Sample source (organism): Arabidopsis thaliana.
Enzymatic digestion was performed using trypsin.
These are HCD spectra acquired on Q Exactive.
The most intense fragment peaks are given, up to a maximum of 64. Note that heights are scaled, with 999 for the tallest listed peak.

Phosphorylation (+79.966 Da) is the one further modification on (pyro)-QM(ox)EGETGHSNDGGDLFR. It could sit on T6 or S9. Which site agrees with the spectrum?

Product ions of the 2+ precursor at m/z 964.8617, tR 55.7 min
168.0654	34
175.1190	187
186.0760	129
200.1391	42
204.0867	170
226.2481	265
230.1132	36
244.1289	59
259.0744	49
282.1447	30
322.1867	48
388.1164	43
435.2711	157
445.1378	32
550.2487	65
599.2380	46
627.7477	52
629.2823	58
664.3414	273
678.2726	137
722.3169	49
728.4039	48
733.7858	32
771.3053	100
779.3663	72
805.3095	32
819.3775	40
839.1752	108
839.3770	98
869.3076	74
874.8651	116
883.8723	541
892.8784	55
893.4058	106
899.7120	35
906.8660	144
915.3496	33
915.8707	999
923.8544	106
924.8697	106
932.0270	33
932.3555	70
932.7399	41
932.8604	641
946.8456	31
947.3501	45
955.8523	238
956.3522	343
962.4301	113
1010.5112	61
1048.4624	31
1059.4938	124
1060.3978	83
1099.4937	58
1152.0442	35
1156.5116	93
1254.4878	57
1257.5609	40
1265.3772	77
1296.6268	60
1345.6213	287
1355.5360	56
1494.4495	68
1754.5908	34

The ions y10^2+ at 599.2380, y11^2+ at 627.7477 and y11 at 1254.4878 fit S9 and not T6. The site is S9, and the peptide is written (pyro)-QM(ox)EGETGHS(ph)NDGGDLFR.

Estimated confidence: 0.99
Assigned peaks:
m/z 175.12: y1
m/z 259.07: b2
m/z 322.19: y2
m/z 388.12: b3
m/z 435.27: y3
m/z 445.14: b4
m/z 550.25: y10-98^2+
m/z 599.24: y10^2+
m/z 627.75: y11^2+
m/z 629.28: y12-98^2+
m/z 664.34: y6
m/z 678.27: y12^2+
m/z 722.32: y14-98^2+
m/z 733.79: y13-18^2+
m/z 771.31: y14^2+
m/z 779.37: y7
m/z 805.31: b8-64
m/z 869.31: b8
m/z 893.41: y8
m/z 915.87: parent-98^2+
m/z 932.86: parent-64^2+
m/z 955.85: parent-18^2+
m/z 956.35: parent-17^2+
m/z 962.43: y9-98
m/z 1099.49: y10-98
m/z 1156.51: y11-98
m/z 1254.49: y11
m/z 1257.56: y12-98
m/z 1265.38: b11
m/z 1355.54: y12
m/z 1494.45: b14
m/z 1754.59: b16